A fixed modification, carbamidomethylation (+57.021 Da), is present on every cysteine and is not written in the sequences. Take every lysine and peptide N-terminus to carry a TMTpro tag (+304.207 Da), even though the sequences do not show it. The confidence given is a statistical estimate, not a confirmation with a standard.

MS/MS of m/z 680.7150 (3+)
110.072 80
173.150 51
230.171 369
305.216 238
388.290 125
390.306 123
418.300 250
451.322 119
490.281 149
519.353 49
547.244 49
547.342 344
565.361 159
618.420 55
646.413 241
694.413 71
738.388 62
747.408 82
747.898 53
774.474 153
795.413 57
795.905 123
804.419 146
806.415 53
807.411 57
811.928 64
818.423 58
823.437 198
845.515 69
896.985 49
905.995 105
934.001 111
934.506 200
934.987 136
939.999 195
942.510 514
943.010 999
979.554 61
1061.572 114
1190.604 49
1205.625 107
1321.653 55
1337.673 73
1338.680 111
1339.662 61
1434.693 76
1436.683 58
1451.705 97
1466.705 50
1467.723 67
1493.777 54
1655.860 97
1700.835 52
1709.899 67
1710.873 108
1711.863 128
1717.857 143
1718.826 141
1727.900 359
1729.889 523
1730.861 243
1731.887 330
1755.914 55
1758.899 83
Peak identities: 451.322 is y1 +K | 565.361 is y2 +N | 694.413 is y3 +E | 823.437 is y4 +E | 979.554 is y5 +R | 490.281 is y5(2+) | 1493.777 is y10 | 747.408 is y10(2+) | 811.928 is y11(2+) +E | 418.300 is b1 +L | 547.342 is b2 +E | 646.413 is b3 +V | 774.474 is b4 +Q | 845.515 is b5 +A | 1061.572 is b7 +TD | 738.388 is b10(2+) +REE | 795.413 is b11(2+) +N | 806.415 is y4-17 | 390.306 is a1 | 519.353 is a2 | 618.420 is a3 | 305.216 is intact tag
What it could be:
- LEVQATDREENK, secure, 99%
PTMs: only the fixed ones; Molecular formula: C74[13C]14H148N20[15N]4O30; Calculated monoisotopic mass: 2039.1144 Da; Mass error: +4.3 ppm; Intensity explained: 30%; Bonds covered: 10 of 11; Residues whose order the peaks leave open: T6-D7

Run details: Sample source (organism): Mus musculus. Protein digestion was performed with trypsin. Acquisition instrument: Orbitrap Fusion Lumos.